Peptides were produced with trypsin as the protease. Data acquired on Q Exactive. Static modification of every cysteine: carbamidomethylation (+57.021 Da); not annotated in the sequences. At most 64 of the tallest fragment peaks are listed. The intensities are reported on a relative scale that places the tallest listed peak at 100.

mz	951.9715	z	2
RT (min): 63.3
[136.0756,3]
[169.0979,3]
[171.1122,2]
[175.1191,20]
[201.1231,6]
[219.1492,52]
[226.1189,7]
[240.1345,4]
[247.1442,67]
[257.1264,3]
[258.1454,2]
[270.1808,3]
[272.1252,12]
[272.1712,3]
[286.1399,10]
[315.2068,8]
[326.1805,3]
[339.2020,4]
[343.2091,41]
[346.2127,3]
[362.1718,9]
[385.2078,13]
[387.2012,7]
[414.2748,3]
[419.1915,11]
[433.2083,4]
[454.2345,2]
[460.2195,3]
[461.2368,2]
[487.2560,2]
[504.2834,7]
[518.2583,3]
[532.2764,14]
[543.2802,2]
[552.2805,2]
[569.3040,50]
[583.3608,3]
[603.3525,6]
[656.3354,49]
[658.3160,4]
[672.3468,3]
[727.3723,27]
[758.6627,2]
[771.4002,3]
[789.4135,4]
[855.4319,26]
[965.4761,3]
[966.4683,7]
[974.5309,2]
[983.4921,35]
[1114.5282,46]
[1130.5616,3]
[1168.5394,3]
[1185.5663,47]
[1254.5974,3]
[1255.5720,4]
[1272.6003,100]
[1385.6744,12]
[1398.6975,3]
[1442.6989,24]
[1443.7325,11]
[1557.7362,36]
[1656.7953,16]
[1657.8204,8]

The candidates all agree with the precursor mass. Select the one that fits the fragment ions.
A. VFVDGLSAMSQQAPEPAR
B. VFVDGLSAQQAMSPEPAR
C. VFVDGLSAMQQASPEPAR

C, peptide VFVDGLSAMQQASPEPAR.

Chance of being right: 99%
Explained peaks: 169.10 int(PA); 171.11 int(GL); 175.12 y1; 201.12 int(LS); 219.15 a2; 240.13 int(GLS-H2O); 247.14 b2; 257.13 int(QQ); 258.15 int(GLS); 272.13 int(VDG); 286.14 int(DGL); 326.18 y3-NH3; 343.21 y3; 346.21 b3; 362.17 int(FVD); 385.21 int(VDGL); 419.19 int(FVDG); 461.24 b4; 518.26 b5; 552.28 y5-NH3; 569.30 y5; 656.34 y6; 727.37 y7; 771.40 b8-H2O; 789.41 b8; 855.43 y8; 965.48 y9-H2O; 966.47 y9-NH3; 983.49 y9; 1114.53 y10; 1168.54 y11-NH3; 1185.57 y11; 1254.60 y12-H2O; 1255.57 y12-NH3; 1272.60 y12; 1385.67 y13; 1442.70 y14; 1557.74 y15; 1656.80 y16